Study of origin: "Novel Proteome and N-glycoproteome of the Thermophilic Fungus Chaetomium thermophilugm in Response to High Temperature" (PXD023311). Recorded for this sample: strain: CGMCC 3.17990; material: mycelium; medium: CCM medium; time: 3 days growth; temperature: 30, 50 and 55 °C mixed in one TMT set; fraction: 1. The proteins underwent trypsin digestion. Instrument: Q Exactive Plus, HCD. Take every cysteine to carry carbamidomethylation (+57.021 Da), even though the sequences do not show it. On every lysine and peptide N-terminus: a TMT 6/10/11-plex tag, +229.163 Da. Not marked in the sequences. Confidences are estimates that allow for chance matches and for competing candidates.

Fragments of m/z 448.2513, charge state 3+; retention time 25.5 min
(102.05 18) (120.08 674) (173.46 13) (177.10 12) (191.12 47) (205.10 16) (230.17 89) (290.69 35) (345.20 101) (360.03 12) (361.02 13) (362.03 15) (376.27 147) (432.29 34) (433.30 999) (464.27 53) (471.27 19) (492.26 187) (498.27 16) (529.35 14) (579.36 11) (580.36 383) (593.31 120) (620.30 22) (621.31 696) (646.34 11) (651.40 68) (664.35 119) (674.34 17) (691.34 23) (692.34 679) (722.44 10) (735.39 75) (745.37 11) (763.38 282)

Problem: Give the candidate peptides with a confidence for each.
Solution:
#1 DFEAAFGK | 99%

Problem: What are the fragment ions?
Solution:
376.27 y1
433.30 y2
580.36 y3
290.69 y3++
651.40 y4
722.44 y5
345.20 b1
492.26 b2
621.31 b3
692.34 b4
763.38 b5
674.34 b4-H2O
745.37 b5-H2O
464.27 a2
593.31 a3
664.35 a4
735.39 a5
177.10 internal FG-CO
205.10 internal FG
102.05 imm E
120.08 imm F
230.17 whole tag